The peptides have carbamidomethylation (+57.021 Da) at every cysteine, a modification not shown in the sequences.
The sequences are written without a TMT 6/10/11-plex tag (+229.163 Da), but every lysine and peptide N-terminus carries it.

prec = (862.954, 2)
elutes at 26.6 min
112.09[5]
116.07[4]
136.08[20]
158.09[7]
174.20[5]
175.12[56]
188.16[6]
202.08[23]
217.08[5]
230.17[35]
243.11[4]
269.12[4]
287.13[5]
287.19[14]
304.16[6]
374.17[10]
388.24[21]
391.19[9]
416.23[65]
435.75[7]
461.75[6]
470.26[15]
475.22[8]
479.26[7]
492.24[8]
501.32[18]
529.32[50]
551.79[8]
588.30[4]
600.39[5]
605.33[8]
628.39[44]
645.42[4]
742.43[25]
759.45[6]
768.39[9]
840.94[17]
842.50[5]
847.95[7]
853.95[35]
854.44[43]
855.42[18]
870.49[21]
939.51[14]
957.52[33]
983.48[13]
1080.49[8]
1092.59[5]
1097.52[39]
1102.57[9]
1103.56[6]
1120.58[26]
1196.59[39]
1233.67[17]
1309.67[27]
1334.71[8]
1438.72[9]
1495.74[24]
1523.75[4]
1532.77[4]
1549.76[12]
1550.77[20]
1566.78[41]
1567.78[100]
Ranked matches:
- GEIVNQSYLTSER: very strong, 99%
Modified residues: only the fixed ones | Chemical formula: C71[13C]4H122N19[15N]O26 | Calculated mass: 1723.8944 Da | Cleavages seen: 12 of 12 | Protein match: Elongation factor 4 (lepA, A0A411DS79) | Neutral mass: 1723.893 Da
Fragment assignments:
| m/z | ion |
|---|---|
| 112.09 | imm R-NH3 |
| 136.08 | imm Y |
| 158.09 | y1-NH3 |
| 175.12 | y1 |
| 217.08 | internal SE |
| 230.17 | cleaved tag |
| 243.11 | internal NQ |
| 287.13 | y2-NH3 |
| 287.19 | b1 |
| 304.16 | y2 |
| 374.17 | y3-NH3 |
| 388.24 | a2 |
| 391.19 | y3 |
| 416.23 | b2 |
| 475.22 | y4-NH3 |
| 492.24 | y4 |
| 501.32 | a3 |
| 529.32 | b3 |
| 588.30 | y5-NH3 |
| 600.39 | a4 |
| 605.33 | y5 |
| 628.39 | b4 |
| 742.43 | b5 |
| 768.39 | y6 |
| 842.50 | a6 |
| 853.95 | p-H2O++ |
| 854.44 | p-NH3++ |
| 855.42 | y7 |
| 870.49 | b6 |
| 939.51 | b7-H2O |
| 957.52 | b7 |
| 983.48 | y8 |
| 1080.49 | y9-NH3 |
| 1092.59 | a8 |
| 1097.52 | y9 |
| 1102.57 | b8-H2O |
| 1103.56 | b8-NH3 |
| 1120.58 | b8 |
| 1196.59 | y10 |
| 1233.67 | b9 |
| 1309.67 | y11 |
| 1334.71 | b10 |
| 1438.72 | y12 |
| 1532.77 | b12-H2O |

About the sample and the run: The sample was sourced from Chryseobacterium sp. P567. Conditions of this sample: strain: WX1; material: cells; time: 24 h; medium: doxycycline degradation medium. Digestion of the proteins employed trypsin. Fragmentation was carried out by HCD, with Orbitrap Exploris 480 as the instrument.